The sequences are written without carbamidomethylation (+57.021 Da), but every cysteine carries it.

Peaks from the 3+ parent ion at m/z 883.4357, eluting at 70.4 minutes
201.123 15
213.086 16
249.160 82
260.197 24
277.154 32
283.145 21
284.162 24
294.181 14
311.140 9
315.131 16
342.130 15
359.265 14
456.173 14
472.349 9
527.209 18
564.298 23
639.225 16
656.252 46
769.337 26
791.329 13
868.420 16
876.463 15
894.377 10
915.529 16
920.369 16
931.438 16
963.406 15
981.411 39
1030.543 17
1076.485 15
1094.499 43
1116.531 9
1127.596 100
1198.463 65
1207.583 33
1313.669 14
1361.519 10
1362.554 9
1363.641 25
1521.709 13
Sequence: IYEGMYHSLIQGEPDENAEIVLK (very strong)
Modified residues: none; Elemental formula: C118H182N28O39S; Calculated mass: 2647.2840 Da; Precursor error: +0.5 ppm; Intensity explained: 68%; Bond coverage: 12 of 22; Neutral mass: 2647.285 Da; Order taken from the database: I1-Y2, E3-H7, G12-E13, E16-E19, L22-K23
Ions assigned: y10+ 1127.596, a2+ 249.160, internal PDENAE 656.252, b9+ 1094.499, b8+ 981.411, b10+ 1207.583, b2+ 277.154, y2+ 260.197, y10++ 564.298, internal PDENA 527.209, y9+ 1030.543, internal QGE 315.131, y8+ 915.529, internal PD 213.086, b9-H2O+ 1076.485, b8-H2O+ 963.406, internal SL 201.123, internal EPD 342.130, y12+ 1313.669, internal PDEN 456.173, y3+ 359.265, b13+ 1521.709, b7+ 894.377, y4+ 472.349

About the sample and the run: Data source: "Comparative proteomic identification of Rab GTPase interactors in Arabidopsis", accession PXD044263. Derived from Arabidopsis thaliana. Experimental condition: strain: Col-0; material: roots; treatment: naphthyl acetic acid; dose: 5 µM; time: 3 days after treatment (17 days growth); medium: 0.3x Murashige and Skoog, 1% sucrose, liquid; extract: anti-GFP co-immunoprecipitation of crosslinked microsomes. Protease for the digest: trypsin. For these measurements the instrument was Q Exactive.